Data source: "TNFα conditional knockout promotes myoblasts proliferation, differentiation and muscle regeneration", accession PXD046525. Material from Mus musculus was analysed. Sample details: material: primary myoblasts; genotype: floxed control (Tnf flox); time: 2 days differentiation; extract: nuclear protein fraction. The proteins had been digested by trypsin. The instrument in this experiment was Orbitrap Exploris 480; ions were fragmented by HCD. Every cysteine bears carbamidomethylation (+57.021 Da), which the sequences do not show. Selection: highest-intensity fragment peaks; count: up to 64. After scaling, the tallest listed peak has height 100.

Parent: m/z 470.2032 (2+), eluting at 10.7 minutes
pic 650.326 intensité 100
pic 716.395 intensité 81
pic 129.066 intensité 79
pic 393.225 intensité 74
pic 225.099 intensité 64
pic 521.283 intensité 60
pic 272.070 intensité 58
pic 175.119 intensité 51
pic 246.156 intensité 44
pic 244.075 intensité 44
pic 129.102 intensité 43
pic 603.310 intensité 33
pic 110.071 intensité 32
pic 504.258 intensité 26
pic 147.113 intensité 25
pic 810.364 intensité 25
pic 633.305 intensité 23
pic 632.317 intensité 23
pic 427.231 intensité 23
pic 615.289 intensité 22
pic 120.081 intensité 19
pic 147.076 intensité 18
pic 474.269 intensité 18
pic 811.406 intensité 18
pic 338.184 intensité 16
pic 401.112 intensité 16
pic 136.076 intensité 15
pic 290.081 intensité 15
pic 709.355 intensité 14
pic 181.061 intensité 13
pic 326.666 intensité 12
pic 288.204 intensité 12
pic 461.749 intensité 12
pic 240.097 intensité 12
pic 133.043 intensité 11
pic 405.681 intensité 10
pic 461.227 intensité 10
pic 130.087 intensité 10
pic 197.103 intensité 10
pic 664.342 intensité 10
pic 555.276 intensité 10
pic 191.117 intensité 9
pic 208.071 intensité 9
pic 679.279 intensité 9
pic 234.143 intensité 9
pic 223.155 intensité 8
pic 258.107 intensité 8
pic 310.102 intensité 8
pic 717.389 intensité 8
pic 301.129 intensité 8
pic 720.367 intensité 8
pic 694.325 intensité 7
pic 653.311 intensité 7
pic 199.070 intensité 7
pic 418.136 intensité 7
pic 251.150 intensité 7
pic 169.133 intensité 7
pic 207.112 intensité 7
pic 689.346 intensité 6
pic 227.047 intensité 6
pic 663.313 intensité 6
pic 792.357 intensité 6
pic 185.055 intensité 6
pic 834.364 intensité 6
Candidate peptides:
1) ECEQFAR: confident, 99%
Mods: only the fixed ones
Molecular formula: C38H58N12O14S
Theoretical neutral mass: 938.3916 Da
Mass error: +0.2 ppm
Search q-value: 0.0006
Protein: Exocyst complex component 6B (Exoc6b, A6H5Z3)
Species: Mus musculus
Order not fixed by the main ion series: none
Fragment assignments: [(120.081, "F immonium"), (133.043, "C(cam) immonium"), (175.119, "y1"), (246.156, "y2"), (272.070, "b2-18"), (290.081, "b2"), (393.225, "y3"), (401.112, "b3-18"), (405.681, "y6^2"), (504.258, "y4-17"), (521.283, "y4"), (632.317, "y5-18"), (633.305, "y5-17"), (650.326, "y5"), (810.364, "y6")]
Likely interfering peptide: SHLEGELR (2+, m/z 470.75): b2 225.099, y2 288.204, b3 338.184, y4 474.269, y5 603.310, y6 716.395